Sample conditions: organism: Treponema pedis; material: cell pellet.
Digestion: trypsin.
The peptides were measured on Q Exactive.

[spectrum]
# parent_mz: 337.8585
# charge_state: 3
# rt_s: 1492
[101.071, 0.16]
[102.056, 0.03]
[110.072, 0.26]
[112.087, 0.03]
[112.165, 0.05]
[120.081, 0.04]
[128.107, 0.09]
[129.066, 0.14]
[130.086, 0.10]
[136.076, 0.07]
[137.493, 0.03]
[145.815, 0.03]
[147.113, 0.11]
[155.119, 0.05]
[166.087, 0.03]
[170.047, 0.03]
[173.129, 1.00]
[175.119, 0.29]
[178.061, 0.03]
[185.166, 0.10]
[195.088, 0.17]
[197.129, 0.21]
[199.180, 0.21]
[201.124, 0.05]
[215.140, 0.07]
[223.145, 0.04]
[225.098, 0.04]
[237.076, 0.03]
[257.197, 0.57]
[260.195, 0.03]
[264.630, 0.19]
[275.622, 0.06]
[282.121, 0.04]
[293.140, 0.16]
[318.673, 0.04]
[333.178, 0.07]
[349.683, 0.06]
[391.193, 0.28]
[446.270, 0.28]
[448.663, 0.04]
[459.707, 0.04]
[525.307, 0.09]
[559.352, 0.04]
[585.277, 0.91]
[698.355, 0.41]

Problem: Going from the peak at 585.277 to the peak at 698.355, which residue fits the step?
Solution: Observed 113.078, residue mass 113.084, matched to leucine or isoleucine (L/I).

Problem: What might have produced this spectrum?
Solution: TVILGHSER
Est. probability: 0.99
Alternative assignments: none

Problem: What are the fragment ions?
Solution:
a2 173.129
y5 585.277
y6 698.355
y1 175.119
y3 391.193
Imm-H 110.072
y4(2+) 264.630
internal-GH 195.088
y5(2+) 293.140
y6(2+) 349.683
b2 201.124
internal-GHS 282.121
internal-HS 225.098
Imm-E 102.056
Imm-R-NH3 112.087

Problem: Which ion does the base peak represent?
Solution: You are looking at a2 at m/z 173.129, which corresponds to the first 2 residues (TV), charge 1+, minus CO.

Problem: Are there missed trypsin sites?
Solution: Missed sites: 0.

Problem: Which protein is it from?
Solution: Triosephosphate isomerase (tpiA, A0A7W8G9Y5, Treponema ruminis), residues 90 to 98 (not unique: other genes encoding it, 1).

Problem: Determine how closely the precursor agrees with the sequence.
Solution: Using the theoretical m/z of 337.8576, one obtains an error of +2.7 ppm.